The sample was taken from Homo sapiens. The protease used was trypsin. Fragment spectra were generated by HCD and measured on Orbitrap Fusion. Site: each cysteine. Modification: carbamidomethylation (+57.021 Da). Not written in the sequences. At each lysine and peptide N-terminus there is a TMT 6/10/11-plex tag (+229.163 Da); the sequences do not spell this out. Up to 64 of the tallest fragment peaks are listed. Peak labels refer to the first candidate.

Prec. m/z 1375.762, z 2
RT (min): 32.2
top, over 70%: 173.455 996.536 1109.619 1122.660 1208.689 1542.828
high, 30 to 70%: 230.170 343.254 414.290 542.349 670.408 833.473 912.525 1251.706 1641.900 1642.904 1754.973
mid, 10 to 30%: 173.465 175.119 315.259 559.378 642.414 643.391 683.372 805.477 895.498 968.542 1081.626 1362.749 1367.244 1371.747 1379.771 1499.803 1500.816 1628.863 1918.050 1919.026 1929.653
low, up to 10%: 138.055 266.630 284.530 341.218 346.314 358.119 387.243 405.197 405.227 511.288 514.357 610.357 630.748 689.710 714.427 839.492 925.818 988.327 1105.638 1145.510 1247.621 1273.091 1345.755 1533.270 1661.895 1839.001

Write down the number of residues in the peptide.
It contains 21 residues.

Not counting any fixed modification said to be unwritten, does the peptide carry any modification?
No.

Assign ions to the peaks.
175.119 (y1 +R), 643.391 (y5), 714.427 (y6 +A), 912.525 (y8 +PT), 1122.660 (y10 +PI), 1251.706 (y11 +E), 1379.771 (y12 +Q), 1542.828 (y13 +Y), 1641.900 (y14 +V), 1754.973 (y15 +L), 1918.050 (y16 +Y), 343.254 (b1 +L), 414.290 (b2 +A), 542.349 (b3 +Q), 670.408 (b4 +Q), 833.473 (b5 +Y), 996.536 (b6 +Y), 1109.619 (b7 +L), 1208.689 (b8 +V), 1371.747 (b9 +Y), 1499.803 (b10 +Q), 1628.863 (b11 +E), 1839.001 (b13 +PI), 895.498 (y8-NH3), 1105.638 (y10-NH3), 1362.749 (y12-NH3), 1919.026 (b14-NH3), 315.259 (a1), 514.357 (a3), 642.414 (a4), 805.477 (a5), 968.542 (a6), 1081.626 (a7), 1367.244 (p-NH3++), 341.218 (QLV internal), 511.288 (PTAQL internal), 610.357 (PTAQLV internal), 230.170 (intact tag), 1500.816 (b10 isotope), 1642.904 (y14 isotope)

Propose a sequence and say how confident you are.
LAQQYYLVYQEPIPTAQLVQR
Match confidence: 99%

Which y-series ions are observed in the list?
y1, y5, y6, y8, y10, y11, y12, y13, y14, y15 and y16.

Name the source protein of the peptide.
Proteasome subunit alpha type-2 (PSMA2, P25787), residues 93 to 113.

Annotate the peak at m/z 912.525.
For m/z 912.525, the assignment is y8: the last 8 residues (PTAQLVQR), charge 1+.